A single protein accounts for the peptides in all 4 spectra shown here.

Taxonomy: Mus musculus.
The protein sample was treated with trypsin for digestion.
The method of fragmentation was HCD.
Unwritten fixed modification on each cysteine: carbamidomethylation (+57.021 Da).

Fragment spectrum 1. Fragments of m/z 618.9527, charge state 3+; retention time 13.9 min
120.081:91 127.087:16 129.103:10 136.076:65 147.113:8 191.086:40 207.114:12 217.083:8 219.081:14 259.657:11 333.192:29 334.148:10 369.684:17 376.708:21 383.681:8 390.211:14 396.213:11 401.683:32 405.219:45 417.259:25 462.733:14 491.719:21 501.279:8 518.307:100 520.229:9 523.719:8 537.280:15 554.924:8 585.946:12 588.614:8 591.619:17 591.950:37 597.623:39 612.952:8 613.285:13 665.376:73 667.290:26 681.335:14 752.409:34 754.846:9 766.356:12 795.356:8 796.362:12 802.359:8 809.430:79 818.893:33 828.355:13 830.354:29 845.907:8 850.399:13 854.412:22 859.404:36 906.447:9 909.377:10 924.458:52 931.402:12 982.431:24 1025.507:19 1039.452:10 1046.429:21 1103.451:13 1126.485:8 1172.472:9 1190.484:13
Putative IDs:
* M[Oxidation]AYREYTDGSFTNRK (prob. 99%)
Peak annotations: 147.113 -> y1, 417.259 -> y3, 518.307 -> y4, 259.657 -> y4^2+, 665.376 -> y5, 333.192 -> y5^2+, 752.409 -> y6, 376.708 -> y6^2+, 809.430 -> y7, 405.219 -> y7^2+, 924.458 -> y8, 462.733 -> y8^2+, 1025.507 -> y9, 818.893 -> y13^2+, 854.412 -> y14^2+, 219.081 -> b2, 667.290 -> b5, 334.148 -> b5^2+, 830.354 -> b6, 931.402 -> b7, 1046.429 -> b8, 523.719 -> b8^2+, 1103.451 -> b9, 1190.484 -> b10, 129.103 -> y1-18, 501.279 -> y4-17, 396.213 -> y7-18^2+, 906.447 -> y8-18, 845.907 -> y14-17^2+, 766.356 -> b6-64, 982.431 -> b8-64, 1039.452 -> b9-64, 1126.485 -> b10-64, 1172.472 -> b10-18, 191.086 -> a2, 802.359 -> a6, 597.623 -> p-64^3+, 612.952 -> p-18^3+, 613.285 -> p-17^3+, 217.083 -> internal TD, 120.081 -> F immonium, 136.076 -> Y immonium

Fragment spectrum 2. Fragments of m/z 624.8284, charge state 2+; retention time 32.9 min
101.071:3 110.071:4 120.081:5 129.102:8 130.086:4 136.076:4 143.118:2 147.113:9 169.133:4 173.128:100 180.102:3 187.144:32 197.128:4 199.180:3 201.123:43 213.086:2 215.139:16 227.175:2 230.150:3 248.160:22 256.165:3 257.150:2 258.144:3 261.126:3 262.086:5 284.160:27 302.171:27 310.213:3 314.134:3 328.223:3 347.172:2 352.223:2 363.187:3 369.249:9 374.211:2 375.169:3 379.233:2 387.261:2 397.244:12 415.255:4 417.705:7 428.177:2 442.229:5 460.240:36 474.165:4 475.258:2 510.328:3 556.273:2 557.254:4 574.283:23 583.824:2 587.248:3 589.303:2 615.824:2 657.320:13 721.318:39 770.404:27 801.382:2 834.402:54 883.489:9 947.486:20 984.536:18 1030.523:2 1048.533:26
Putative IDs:
* SLTLLM[Oxidation]NPDTK (prob. 99%)
Peak annotations: 147.113 -> y1, 248.160 -> y2, 363.187 -> y3, 460.240 -> y4, 574.283 -> y5, 721.318 -> y6, 834.402 -> y7, 417.705 -> y7^2+, 947.486 -> y8, 1048.533 -> y9, 201.123 -> b2, 302.171 -> b3, 415.255 -> b4, 129.102 -> y1-18, 130.086 -> y1-17, 230.150 -> y2-18, 442.229 -> y4-18, 556.273 -> y5-18, 557.254 -> y5-17, 657.320 -> y6-64, 770.404 -> y7-64, 883.489 -> y8-64, 984.536 -> y9-64, 1030.523 -> y9-18, 284.160 -> b3-18, 397.244 -> b4-18, 510.328 -> b5-18, 173.128 -> a2, 387.261 -> a4, 615.824 -> p-18^2+, 187.144 -> internal LT-28, 197.128 -> internal LT-18, 199.180 -> internal LL-28, 213.086 -> internal PD, 215.139 -> internal LT, 227.175 -> internal LL, 261.126 -> internal LM[Oxidation], 262.086 -> internal M[Oxidation]N, 310.213 -> internal LTL-18, 314.134 -> internal PDT, 328.223 -> internal LTL, 374.211 -> internal LLM[Oxidation], 375.169 -> internal LM[Oxidation]N, 428.177 -> internal NPDT, 474.165 -> internal M[Oxidation]NPD, 475.258 -> internal TLLM[Oxidation]

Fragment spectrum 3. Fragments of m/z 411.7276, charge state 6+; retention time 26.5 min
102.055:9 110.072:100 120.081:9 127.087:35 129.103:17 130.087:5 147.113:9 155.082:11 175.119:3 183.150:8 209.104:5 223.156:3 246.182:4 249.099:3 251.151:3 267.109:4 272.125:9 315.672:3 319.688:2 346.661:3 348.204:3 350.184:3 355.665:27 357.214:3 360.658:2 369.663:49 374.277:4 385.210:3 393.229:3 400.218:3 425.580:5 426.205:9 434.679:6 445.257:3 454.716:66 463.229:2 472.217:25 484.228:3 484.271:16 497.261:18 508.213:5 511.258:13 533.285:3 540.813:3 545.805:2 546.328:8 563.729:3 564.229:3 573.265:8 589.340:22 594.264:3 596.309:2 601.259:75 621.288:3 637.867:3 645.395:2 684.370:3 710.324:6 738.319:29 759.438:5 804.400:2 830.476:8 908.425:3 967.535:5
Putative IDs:
* RAEDEHLGILGPPIHANVGDKVK (prob. 99%)
Peak annotations: 147.113 -> y1, 246.182 -> y2, 374.277 -> y3, 546.328 -> y5, 645.395 -> y6, 759.438 -> y7, 830.476 -> y8, 967.535 -> y9, 484.271 -> y9^2+, 540.813 -> y10^2+, 589.340 -> y11^2+, 393.229 -> y11^3+, 637.867 -> y12^2+, 425.580 -> y12^3+, 472.217 -> b4, 601.259 -> b5, 738.319 -> b6, 369.663 -> b6^2+, 426.205 -> b7^2+, 908.425 -> b8, 454.716 -> b8^2+, 511.258 -> b9^2+, 596.309 -> b11^2+, 129.103 -> y1-18, 130.087 -> y1-17, 360.658 -> b6-18^2+, 573.265 -> a5, 710.324 -> a6, 127.087 -> internal GP-28, 155.082 -> internal GP, 209.104 -> internal HA, 223.156 -> internal HL-28, 249.099 -> internal EH-18, 251.151 -> internal HL, 267.109 -> internal EH, 272.125 -> internal VGD, 348.204 -> internal PIH, 400.218 -> internal VGDK, 445.257 -> internal PPIH, 533.285 -> internal PIHAN, 102.055 -> E immonium, 110.072 -> H immonium

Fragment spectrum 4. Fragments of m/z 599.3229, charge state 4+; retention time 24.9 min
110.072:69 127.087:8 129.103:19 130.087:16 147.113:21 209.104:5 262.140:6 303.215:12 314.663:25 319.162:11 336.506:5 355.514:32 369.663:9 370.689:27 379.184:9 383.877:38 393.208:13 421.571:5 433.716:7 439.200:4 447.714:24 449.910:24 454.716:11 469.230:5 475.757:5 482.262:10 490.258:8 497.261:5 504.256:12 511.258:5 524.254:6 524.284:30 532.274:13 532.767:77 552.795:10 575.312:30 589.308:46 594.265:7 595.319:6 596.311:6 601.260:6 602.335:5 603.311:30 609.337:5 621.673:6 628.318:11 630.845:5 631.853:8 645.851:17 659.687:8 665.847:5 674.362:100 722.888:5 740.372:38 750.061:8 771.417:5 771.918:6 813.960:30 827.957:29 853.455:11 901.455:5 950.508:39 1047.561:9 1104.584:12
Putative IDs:
* RRAEDEHLGILGPPIHANVGDK (prob. 99%)
Peak annotations: 147.113 -> y1, 262.140 -> y2, 319.162 -> y3, 532.274 -> y5, 603.311 -> y6, 740.372 -> y7, 370.689 -> y7^2+, 853.455 -> y8, 950.508 -> y9, 475.757 -> y9^2+, 1047.561 -> y10, 524.284 -> y10^2+, 1104.584 -> y11, 552.795 -> y11^2+, 609.337 -> y12^2+, 628.318 -> b5, 314.663 -> b5^2+, 379.184 -> b6^2+, 447.714 -> b7^2+, 504.256 -> b8^2+, 336.506 -> b8^3+, 532.767 -> b9^2+, 355.514 -> b9^3+, 589.308 -> b10^2+, 393.208 -> b10^3+, 645.851 -> b11^2+, 674.362 -> b12^2+, 449.910 -> b12^3+, 722.888 -> b13^2+, 482.262 -> b13^3+, 771.417 -> b14^2+, 827.957 -> b15^2+, 621.673 -> b17^3+, 659.687 -> b18^3+, 750.061 -> b21^3+, 129.103 -> y1-18, 130.087 -> y1-17, 439.200 -> b7-17^2+, 524.254 -> b9-17^2+, 665.847 -> b12-17^2+, 209.104 -> internal HA, 110.072 -> H immonium, 771.918 -> b14^2+ isotope

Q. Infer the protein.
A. Ceruloplasmin (Cp, Q61147).

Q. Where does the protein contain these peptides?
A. MAYREYTDGSFTNRK (422-436), SLTLLMNPDTK (677-687), RRAEDEHLGILGPPIHANVGDK (793-814), RAEDEHLGILGPPIHANVGDKVK (794-816).

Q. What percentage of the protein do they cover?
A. Sequence coverage: 50/1061 residues, 5%.